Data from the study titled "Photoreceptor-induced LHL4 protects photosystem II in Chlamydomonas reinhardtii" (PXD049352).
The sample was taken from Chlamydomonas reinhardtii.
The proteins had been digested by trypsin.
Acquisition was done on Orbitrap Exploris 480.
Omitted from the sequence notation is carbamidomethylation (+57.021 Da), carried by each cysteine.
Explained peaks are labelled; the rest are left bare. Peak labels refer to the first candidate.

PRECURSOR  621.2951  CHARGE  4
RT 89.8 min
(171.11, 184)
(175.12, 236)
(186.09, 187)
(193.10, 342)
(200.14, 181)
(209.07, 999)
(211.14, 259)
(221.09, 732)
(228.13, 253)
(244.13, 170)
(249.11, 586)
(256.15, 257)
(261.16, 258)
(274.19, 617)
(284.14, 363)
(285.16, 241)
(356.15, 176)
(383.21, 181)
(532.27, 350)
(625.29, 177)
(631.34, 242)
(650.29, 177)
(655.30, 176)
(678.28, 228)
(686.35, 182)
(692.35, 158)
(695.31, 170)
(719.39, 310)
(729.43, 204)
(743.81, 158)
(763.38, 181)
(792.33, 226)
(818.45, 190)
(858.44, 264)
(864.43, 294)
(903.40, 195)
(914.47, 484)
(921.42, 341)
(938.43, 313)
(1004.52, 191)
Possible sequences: not identified